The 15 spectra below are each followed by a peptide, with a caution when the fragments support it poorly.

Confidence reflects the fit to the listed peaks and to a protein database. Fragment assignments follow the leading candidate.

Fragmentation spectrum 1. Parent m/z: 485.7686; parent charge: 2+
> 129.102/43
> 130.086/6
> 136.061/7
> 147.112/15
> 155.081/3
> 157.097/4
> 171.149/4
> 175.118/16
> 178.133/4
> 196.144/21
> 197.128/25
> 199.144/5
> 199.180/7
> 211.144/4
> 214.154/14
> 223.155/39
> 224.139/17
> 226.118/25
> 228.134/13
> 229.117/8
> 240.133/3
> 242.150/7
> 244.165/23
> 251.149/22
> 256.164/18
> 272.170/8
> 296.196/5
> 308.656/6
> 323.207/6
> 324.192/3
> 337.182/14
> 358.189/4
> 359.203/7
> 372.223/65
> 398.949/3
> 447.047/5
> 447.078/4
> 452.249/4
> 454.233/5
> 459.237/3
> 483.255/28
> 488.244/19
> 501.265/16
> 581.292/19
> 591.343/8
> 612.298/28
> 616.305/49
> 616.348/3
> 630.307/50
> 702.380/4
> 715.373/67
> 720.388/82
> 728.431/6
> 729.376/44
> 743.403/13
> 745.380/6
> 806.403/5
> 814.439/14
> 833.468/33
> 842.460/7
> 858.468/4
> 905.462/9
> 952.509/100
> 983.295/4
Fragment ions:
m/z 175.12: y1 +R
m/z 272.17: y2 +P
m/z 359.20: y3 +S
m/z 488.24: y4 +E
m/z 616.31: y5 +Q
m/z 308.66: y5^2
m/z 715.37: y6 +V
m/z 358.19: y6^2
m/z 814.44: y7 +V
m/z 157.10: b2 +GV
m/z 256.16: b3 +V
m/z 129.10: a2
Call: GVVVQESPR
Certainty: high
Precursor mass error: -1.7 ppm; Observed mass: 969.523 Da; Order not fixed by the main ion series: G1-V2
Another precursor seems to contribute: QLVEEPQK [z=2] - y1 147.11, b2 242.15, y3 372.22, y4 501.27, y5 630.31, y6 729.38, y7 842.46

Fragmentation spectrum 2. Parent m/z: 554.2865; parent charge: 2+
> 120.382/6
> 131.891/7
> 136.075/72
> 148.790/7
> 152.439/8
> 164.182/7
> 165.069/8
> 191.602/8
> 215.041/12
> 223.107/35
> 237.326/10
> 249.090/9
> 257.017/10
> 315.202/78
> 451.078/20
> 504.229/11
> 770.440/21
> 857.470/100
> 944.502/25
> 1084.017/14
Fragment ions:
m/z 315.20: y3 +PAK
m/z 770.44: y8
m/z 857.47: y9 +S
m/z 944.50: y10 +S
m/z 223.11: a2
m/z 136.08: Imm-Y
Call: YSSGGVLEPAK
Certainty: fairly high
Precursor mass error: -2.1 ppm; Observed mass: 1106.558 Da; Order not fixed by the main ion series: G4-E8, P9-K11

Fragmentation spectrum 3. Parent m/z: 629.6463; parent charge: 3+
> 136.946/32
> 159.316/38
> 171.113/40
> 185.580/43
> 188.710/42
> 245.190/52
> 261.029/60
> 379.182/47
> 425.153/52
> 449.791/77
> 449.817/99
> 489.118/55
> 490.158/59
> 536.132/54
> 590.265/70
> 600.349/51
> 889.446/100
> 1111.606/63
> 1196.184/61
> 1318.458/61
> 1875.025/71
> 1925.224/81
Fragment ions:
m/z 590.27: y4
m/z 889.45: y7 +VSI
m/z 171.11: b2 +GL
Call: GLAEDIENGVVSIDWNR
Certainty: low
Observed mass: 1885.917 Da

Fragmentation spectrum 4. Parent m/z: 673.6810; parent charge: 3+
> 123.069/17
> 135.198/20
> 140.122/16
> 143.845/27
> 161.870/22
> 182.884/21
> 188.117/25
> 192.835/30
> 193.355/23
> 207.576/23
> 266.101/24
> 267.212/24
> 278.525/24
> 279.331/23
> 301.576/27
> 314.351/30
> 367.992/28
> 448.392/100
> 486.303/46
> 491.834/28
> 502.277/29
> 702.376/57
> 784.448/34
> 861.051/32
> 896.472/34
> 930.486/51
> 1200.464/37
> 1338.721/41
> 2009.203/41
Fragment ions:
m/z 486.30: y4
m/z 702.38: y6 +SE
m/z 930.49: y8 +DL
Call: VEIESLFDGVDLSEPLTR
Certainty: low
Observed mass: 2018.021 Da

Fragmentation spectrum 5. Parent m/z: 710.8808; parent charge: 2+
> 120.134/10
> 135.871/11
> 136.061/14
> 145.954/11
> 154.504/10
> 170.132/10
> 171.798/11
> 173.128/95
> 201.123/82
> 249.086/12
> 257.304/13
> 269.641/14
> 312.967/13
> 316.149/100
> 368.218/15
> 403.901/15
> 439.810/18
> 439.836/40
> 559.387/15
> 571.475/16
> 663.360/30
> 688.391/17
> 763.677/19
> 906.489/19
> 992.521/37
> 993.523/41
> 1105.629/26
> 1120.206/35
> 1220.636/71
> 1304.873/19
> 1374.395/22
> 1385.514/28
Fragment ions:
m/z 663.36: y7
m/z 992.52: y10 +SLE
m/z 1220.64: y12 +DI
m/z 201.12: b2 +SI
m/z 316.15: b3 +D
m/z 173.13: a2
m/z 993.52: y10 M+1
Call: SIDISLEATGLSSK
Certainty: fairly high
Precursor mass error: +1.0 ppm; Observed mass: 1419.747 Da; Order not fixed by the main ion series: S1-I2, S5-E7, A8-K14

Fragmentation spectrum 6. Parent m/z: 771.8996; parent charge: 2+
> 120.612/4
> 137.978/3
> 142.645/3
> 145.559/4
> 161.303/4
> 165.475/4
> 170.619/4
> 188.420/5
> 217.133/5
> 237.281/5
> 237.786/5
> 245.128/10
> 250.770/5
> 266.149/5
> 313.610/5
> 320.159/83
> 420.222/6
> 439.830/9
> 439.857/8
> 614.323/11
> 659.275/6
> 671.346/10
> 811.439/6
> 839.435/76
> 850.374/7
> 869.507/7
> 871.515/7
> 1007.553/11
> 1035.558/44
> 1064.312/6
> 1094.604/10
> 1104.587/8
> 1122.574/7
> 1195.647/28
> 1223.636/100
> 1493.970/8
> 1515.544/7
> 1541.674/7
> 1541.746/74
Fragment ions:
m/z 320.16: y3 +PFG
m/z 614.32: b6
m/z 671.35: b7 +G
m/z 839.44: b9 +PA
m/z 420.22: b9^2
m/z 1035.56: b11 +PV
m/z 1223.64: b13 +ST
m/z 1104.59: b12-18
m/z 811.44: a9
m/z 1195.65: a13
m/z 217.13: int PF-28
m/z 245.13: int PF
m/z 266.15: int PAP
Call: RSDALAGPAPVSTPFG
Certainty: fairly high
Precursor mass error: +0.5 ppm; Observed mass: 1541.785 Da; Order not fixed by the main ion series: R1-A6, P8-A9, P10-V11, S12-T13, P14-G16

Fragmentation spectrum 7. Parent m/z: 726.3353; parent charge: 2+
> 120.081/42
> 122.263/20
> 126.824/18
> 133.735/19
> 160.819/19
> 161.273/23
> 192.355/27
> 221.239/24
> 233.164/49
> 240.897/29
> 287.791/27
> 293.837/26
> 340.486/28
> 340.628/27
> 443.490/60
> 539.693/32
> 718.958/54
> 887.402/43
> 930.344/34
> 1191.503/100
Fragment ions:
m/z 1191.50: b10
m/z 233.16: a2
m/z 120.08: Imm-F
Call: LFQDLDSDQENK
Certainty: low
Observed mass: 1450.656 Da

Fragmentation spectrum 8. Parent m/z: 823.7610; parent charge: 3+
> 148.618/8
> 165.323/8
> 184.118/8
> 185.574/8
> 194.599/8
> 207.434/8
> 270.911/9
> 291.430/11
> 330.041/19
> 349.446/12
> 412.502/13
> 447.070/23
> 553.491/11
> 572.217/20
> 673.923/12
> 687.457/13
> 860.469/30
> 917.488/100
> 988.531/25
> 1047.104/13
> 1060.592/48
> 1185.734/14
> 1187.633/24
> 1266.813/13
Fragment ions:
m/z 860.47: y8
m/z 917.49: y9 +G
m/z 988.53: y10 +A
m/z 1187.63: y13 +GAA
Call: VFLEALNFQGYGAAAGPDTSLSLK
Certainty: low
Observed mass: 2468.261 Da

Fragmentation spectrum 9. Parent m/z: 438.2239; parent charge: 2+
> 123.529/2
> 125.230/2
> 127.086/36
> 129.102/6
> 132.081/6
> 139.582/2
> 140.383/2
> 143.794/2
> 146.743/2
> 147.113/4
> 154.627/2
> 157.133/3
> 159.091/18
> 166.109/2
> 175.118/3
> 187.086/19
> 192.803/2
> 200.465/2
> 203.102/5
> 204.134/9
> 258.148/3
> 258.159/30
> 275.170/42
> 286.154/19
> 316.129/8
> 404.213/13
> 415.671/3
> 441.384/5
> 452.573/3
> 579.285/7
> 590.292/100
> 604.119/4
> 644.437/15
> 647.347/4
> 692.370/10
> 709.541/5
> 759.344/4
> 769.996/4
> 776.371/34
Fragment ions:
m/z 147.11: y1 +K
m/z 204.13: y2 +G
m/z 275.17: y3 +A
m/z 404.21: y4 +E
m/z 590.29: y5 +W
m/z 776.37: y6 +W
m/z 286.15: b2 +VW
m/z 129.10: y1-18
m/z 258.15: y3-17
m/z 759.34: y6-17
m/z 258.16: a2
m/z 316.13: int WE
m/z 159.09: Imm-W
Call: VWWEAGK
Certainty: high
Precursor mass error: -0.6 ppm; Observed mass: 874.433 Da; Order not fixed by the main ion series: none

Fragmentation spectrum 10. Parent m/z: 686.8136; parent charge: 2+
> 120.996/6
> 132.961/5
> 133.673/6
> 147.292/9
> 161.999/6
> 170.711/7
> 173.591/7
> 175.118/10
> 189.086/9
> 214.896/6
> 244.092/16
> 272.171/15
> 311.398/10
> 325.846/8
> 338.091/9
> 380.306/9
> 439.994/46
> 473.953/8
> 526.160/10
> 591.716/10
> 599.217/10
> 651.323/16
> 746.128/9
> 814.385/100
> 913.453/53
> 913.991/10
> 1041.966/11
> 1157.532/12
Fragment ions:
m/z 175.12: y1 +R
m/z 272.17: y2 +P
m/z 651.32: y5 +FTM
m/z 814.39: y6 +Y
m/z 913.45: y7 +V
m/z 189.09: a2
m/z 244.09: int GGE
Call: ESGGEVYFTMPR
Certainty: fairly high
Precursor mass error: -0.2 ppm; Observed mass: 1371.613 Da; Order not fixed by the main ion series: E1-E5, F8-M10

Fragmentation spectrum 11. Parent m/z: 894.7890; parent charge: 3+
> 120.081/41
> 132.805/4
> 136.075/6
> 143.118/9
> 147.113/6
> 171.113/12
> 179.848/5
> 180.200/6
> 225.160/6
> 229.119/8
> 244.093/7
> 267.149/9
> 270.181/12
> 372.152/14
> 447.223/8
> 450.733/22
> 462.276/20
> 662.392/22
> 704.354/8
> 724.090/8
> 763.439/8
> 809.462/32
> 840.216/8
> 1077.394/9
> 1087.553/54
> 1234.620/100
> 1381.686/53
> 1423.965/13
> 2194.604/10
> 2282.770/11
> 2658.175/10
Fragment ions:
m/z 147.11: y1 +K
m/z 462.28: y4 +AMI
m/z 662.39: y6 +TV
m/z 809.46: y7 +F
m/z 1087.55: y9 +DY
m/z 1234.62: y10 +F
m/z 1381.69: y11 +F
m/z 171.11: b2 +GI
m/z 270.18: b3 +V
m/z 143.12: a2
m/z 229.12: int VE
m/z 244.09: int DQ
m/z 372.15: int DQQ
m/z 447.22: int FAID
m/z 120.08: Imm-F
m/z 136.08: Imm-Y
Call: GIVESFAIDQQLFFDYFTVAMIK
Certainty: fairly high
Precursor mass error: +0.0 ppm; Observed mass: 2681.345 Da; Order not fixed by the main ion series: G1-I2, E4-L12, D15-Y16, T18-V19, A20-I22

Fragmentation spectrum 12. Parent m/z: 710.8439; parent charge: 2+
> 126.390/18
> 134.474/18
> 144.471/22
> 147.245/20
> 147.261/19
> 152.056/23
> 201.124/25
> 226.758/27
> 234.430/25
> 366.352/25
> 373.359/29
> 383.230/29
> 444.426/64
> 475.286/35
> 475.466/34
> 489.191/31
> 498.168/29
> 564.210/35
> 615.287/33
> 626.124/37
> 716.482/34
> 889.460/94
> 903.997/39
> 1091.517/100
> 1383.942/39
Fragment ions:
m/z 475.29: y4
m/z 889.46: y8
m/z 1091.52: y10 +DS
Call: TDIDSPDTTNTIK
Certainty: fairly high
Precursor mass error: +0.2 ppm; Observed mass: 1419.673 Da; Order not fixed by the main ion series: T1-I3, D4-S5, P6-T9, N10-K13

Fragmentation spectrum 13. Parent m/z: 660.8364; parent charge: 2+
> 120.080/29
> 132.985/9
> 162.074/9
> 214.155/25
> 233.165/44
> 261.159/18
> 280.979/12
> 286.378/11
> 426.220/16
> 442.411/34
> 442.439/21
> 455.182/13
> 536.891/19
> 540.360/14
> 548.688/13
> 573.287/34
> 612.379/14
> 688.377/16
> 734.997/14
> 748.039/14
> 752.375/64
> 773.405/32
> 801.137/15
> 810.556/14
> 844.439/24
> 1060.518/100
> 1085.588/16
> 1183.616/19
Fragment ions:
m/z 426.22: y4
m/z 573.29: y5 +F
m/z 773.41: y7 +SI
m/z 844.44: y8 +A
m/z 1060.52: y10 +DT
m/z 261.16: b2 +FI
m/z 233.17: a2
m/z 120.08: Imm-F
Call: FIDTASIFGHGR
Certainty: fairly high
Precursor mass error: -3.0 ppm; Observed mass: 1319.658 Da; Order not fixed by the main ion series: F1-I2, D3-T4, S6-I7, G9-R12

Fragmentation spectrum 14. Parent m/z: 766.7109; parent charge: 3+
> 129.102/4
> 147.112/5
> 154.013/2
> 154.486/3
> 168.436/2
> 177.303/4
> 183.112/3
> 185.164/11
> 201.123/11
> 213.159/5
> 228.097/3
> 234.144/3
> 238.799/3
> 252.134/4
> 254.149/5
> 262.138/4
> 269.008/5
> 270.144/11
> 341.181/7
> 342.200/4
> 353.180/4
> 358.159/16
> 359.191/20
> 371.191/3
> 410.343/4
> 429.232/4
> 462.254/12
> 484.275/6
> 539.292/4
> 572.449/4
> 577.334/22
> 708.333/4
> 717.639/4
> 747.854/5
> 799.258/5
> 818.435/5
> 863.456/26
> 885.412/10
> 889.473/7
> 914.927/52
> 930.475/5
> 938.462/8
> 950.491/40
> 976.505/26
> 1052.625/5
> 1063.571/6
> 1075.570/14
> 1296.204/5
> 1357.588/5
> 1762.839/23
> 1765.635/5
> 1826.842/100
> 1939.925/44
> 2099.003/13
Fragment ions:
m/z 147.11: y1 +K
m/z 262.14: y2 +D
m/z 462.25: y4 +SL
m/z 930.48: y8
m/z 747.85: y13^2
m/z 885.41: y16^2 +GAF
m/z 1826.84: y17 +G
m/z 1939.93: y18 +I
m/z 201.12: b2 +LS
m/z 359.19: b4 +SA
m/z 129.10: y1-18
m/z 1762.84: y17-64
m/z 183.11: b2-18
m/z 270.14: b3-18
m/z 341.18: b4-18
m/z 429.23: int ISLD
Call: LSSAIGGAFM[Oxidation]DSSKPEEISLDK
Certainty: fairly high
Precursor mass error: +0.5 ppm; Observed mass: 2297.111 Da; Order not fixed by the main ion series: L1-S2, S3-A4, G7-F9, M10-K14, P15-I18, S19-L20

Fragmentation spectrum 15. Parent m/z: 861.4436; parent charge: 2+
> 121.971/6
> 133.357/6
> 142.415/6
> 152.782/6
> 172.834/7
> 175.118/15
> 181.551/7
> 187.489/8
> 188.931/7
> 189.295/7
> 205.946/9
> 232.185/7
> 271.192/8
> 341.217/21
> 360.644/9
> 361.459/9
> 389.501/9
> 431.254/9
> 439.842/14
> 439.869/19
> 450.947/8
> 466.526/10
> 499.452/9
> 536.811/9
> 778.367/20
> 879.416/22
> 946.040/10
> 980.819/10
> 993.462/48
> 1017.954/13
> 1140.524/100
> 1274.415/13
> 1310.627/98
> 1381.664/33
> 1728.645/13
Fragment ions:
m/z 175.12: y1 +R
m/z 778.37: y7
m/z 879.42: y8 +T
m/z 993.46: y9 +N
m/z 1140.52: y10 +F
m/z 1310.63: y12 +GL
m/z 1381.66: y13 +A
m/z 341.22: b3 +VIQ
Call: VIQAGLFNTTSTAQDR
Certainty: fairly high
Precursor mass error: -1.0 ppm; Observed mass: 1720.873 Da; Order not fixed by the main ion series: V1-Q3, G5-L6, T10-D15

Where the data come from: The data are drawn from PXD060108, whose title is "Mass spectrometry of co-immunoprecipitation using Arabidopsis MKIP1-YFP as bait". Organism(s): Arabidopsis thaliana. The enzyme used for digestion was trypsin. For these measurements the instrument was Q Exactive. Peaks come from MaxQuant's processed lists, in which most multiply charged fragments are given as 1+.